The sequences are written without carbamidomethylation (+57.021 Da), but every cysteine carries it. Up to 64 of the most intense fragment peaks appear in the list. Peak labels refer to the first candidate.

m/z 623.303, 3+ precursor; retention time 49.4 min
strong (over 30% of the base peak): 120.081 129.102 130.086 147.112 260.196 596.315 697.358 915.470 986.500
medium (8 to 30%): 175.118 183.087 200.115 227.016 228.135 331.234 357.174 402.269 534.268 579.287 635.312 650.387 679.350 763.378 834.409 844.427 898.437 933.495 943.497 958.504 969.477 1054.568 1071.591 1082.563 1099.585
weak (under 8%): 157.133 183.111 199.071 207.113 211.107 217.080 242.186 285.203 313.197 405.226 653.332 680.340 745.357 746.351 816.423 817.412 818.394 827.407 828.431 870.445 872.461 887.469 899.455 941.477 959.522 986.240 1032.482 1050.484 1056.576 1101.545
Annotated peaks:
ion	m/z
y(1)	175.12
y(3)	405.23
y(4)	534.27
y(5)	635.31
y(6)	763.38
y(7)	834.41
y(9)	1050.48
b(2)	228.14
b(3)	357.17
b(7)	818.39
y(6)-H2O	745.36
y(6)-NH3	746.35
y(9)-H2O	1032.48
b(2)-NH3	211.11
b(6)-H2O	653.33
imm. F	120.08
Rank 1: LNEVQSFSEAQTEMVR
ID confidence: 0.99
Source protein: Endosome-associated-trafficking regulator 1 (ENTR1, Q96C92)
Protein positions: 285-300
Species: Homo sapiens
Observed mass: 1866.887 Da
Residues whose order the peaks leave open: L1-N2, V4-F7, S8-E9, M14-V15

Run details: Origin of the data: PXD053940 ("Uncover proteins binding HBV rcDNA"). Taxonomy: Homo sapiens. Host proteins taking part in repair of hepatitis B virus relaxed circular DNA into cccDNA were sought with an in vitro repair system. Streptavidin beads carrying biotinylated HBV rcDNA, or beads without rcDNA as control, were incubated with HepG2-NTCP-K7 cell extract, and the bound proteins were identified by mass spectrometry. The sample: strain: HepG2-NTCP-K7; material: cell extract; time: 5 min; extract: streptavidin bead pull-down, urea elution. Proteins were digested with trypsin. Fragmentation was carried out by HCD, with Orbitrap Exploris 480 as the instrument.